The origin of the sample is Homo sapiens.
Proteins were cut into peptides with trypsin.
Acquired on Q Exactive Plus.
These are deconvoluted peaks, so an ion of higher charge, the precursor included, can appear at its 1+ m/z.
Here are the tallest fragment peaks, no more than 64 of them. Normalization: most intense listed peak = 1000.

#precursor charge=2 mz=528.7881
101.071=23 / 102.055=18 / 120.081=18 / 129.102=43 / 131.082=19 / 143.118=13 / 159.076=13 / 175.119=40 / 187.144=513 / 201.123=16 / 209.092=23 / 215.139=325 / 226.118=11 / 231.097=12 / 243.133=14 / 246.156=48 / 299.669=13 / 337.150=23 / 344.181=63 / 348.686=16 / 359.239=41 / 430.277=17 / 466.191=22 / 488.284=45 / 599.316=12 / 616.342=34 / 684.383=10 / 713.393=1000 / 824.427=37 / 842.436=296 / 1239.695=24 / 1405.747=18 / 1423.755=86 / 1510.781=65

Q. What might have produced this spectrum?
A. TLEPQELAR
Estimated confidence: almost certain, 99%

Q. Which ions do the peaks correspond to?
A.
| m/z | ion |
|---|---|
| 175.119 | y1+ |
| 246.156 | y2+ |
| 359.239 | y3+ |
| 488.284 | y4+ |
| 616.342 | y5+ |
| 713.393 | y6+ |
| 842.436 | y7+ |
| 215.139 | b2+ |
| 344.181 | b3+ |
| 599.316 | y5-NH3+ |
| 299.669 | y5-H2O++ |
| 348.686 | y6-NH3++ |
| 824.427 | y7-H2O+ |
| 187.144 | a2+ |
| 226.118 | PQ internal |
| 243.133 | LE internal |
| 101.071 | Q immonium |
| 102.055 | E immonium |

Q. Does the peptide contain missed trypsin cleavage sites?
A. There are none.